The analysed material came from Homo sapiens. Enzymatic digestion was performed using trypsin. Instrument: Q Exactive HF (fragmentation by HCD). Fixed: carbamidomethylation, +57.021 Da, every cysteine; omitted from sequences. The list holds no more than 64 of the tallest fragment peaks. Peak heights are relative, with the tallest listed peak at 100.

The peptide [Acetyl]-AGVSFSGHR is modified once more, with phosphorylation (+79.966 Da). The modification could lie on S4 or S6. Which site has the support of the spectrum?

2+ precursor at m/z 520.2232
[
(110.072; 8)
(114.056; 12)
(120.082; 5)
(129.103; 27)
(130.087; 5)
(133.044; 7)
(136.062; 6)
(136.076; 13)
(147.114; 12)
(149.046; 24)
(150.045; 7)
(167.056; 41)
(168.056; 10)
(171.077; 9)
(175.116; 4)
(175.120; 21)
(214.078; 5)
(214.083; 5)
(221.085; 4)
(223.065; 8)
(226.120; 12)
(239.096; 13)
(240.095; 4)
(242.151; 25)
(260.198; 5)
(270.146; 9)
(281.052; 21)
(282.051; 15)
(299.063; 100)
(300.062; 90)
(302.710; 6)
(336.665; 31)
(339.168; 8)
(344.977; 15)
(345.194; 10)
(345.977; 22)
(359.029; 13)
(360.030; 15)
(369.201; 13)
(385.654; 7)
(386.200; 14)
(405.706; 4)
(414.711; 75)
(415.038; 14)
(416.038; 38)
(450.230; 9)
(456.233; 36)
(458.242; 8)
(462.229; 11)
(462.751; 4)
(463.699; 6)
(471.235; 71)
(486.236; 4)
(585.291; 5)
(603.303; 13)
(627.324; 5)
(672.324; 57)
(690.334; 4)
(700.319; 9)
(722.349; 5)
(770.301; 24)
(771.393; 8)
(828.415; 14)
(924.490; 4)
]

When tested against y4 at 456.233 and y5 at 603.303, the placement at S4 holds and the placement at S6 does not. The peptide is [Acetyl]-AGVS[Phospho]FSGHR; the site is S4.

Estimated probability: 99%
Assignments:
110.072 Imm-H
114.056 b1
120.082 Imm-F
171.077 b2
175.120 y1
242.151 a3
270.146 b3
336.665 y6-H3PO4++
339.168 b4-H3PO4
369.201 y3
385.654 y6++
386.200 y7-H3PO4++
414.711 y8-H3PO4++
456.233 y4
463.699 y8++
471.235 precursor-H3PO4++
486.236 b5-H3PO4
585.291 y5-H2O
603.303 y5
672.324 y6-H3PO4
770.301 y6
771.393 y7-H3PO4
828.415 y8-H3PO4